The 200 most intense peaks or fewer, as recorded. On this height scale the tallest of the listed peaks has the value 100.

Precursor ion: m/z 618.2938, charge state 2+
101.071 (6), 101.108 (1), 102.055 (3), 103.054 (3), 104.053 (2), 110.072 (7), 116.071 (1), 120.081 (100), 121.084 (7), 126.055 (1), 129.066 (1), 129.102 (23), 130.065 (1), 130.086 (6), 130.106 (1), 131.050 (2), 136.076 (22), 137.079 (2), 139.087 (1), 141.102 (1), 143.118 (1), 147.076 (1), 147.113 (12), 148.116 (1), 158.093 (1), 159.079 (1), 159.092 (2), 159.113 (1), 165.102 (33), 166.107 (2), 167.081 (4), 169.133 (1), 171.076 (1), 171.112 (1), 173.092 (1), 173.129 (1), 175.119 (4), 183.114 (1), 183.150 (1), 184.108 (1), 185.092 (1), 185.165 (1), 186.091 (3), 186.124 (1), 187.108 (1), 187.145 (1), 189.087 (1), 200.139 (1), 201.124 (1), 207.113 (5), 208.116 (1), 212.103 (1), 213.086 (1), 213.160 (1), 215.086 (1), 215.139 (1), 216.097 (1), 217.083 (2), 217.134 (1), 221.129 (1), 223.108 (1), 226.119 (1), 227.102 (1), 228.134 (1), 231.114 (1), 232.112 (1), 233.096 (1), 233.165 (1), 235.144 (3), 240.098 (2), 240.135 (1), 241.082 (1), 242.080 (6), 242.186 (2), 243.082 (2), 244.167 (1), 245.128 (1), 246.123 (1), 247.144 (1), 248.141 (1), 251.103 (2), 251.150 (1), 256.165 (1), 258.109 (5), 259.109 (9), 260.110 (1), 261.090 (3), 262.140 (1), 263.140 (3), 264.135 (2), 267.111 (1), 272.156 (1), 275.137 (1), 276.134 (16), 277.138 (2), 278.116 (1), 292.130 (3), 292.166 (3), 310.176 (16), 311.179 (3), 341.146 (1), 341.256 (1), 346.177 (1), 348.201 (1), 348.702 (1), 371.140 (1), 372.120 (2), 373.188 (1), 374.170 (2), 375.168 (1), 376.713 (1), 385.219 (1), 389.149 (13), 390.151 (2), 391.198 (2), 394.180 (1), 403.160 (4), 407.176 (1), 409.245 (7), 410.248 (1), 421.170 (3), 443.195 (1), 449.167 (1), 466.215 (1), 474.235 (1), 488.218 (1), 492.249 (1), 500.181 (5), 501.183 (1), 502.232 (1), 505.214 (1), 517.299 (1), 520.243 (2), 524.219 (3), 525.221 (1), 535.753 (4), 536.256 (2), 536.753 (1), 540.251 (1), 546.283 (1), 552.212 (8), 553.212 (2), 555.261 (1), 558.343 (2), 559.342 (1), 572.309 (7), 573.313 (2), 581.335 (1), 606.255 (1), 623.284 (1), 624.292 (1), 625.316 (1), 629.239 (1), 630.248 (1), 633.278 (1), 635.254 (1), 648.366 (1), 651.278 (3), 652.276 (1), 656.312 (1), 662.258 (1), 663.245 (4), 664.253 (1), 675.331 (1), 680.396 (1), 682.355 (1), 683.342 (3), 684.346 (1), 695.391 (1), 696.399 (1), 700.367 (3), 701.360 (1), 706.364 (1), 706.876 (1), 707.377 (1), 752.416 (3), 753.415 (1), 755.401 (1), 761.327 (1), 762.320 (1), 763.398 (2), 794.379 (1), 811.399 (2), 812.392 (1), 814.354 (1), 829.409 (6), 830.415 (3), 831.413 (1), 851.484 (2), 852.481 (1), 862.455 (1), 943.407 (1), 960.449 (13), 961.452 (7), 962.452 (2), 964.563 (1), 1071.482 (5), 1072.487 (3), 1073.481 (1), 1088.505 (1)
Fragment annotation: 101.071: immonium Q, 101.108: immonium K, 102.055: immonium E, 104.053: immonium M, 120.081: immonium F, 121.084: immonium F isotope, 129.102: y1-H2O, 130.086: y1-NH3, 130.106: y1-H2O isotope, 136.076: immonium Y, 137.079: immonium Y isotope, 147.113: y1, 148.116: y1 isotope, 233.096: int. ME-CO, 235.144: int. YV-CO, 240.098: int. EQ-H2O, 243.082: int. ME-H2O, 248.141: a2, 258.109: int. EQ, 259.109: b2-NH3, 260.110: b2-NH3 isotope, 261.090: int. ME, 263.140: int. YV, 264.135: int. QY-CO, 276.134: b2, 277.138: b2 isotope, 292.130: int. QY, 292.166: y2-H2O, 310.176: y2, 311.179: y2 isotope, 371.140: int. QME-H2O, 389.149: int. QME, 390.151: int. QME isotope, 391.198: int. QYV, 403.160: int. EQY-H2O, 407.176: b3, 409.245: y3, 410.248: y3 isotope, 421.170: int. EQY, 520.243: int. EQYV, 535.753: y8-H2O++, 536.256: y8-H2O++ isotope, 536.753: y8-H2O++ 2nd isotope, 552.212: int. MEQY, 553.212: int. MEQY isotope, 572.309: y4, 573.313: y4 isotope, 683.342: y5-NH3, 684.346: y5-NH3 isotope, 700.367: y5, 811.399: y6-H2O, 829.409: y6, 830.415: y6 isotope, 831.413: y6 2nd isotope, 960.449: y7, 961.452: y7 isotope, 962.452: y7 2nd isotope, 1088.505: y8
First choice: FQMEQYVYK
Confidence in the match: 0.99
Modified residues: none; Chemical formula: C58H82N12O16S; Calculated monoisotopic mass: 1234.5692 Da; Mass error: +3.1 ppm; Share of listed intensity explained: 65%; Observed mass: 1234.573 Da

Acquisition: The sample was sourced from Drosophila melanogaster. The sample: strain: w1118; material: ovary; genotype: wild type (control); time: 3-5 days old; treatment: Nxf3 immunoprecipitation; extract: anti-Nxf3 immunoprecipitate, on-bead trypsin digest. Protease for the digest: trypsin. Instrument: Q Exactive HF; fragmentation: HCD.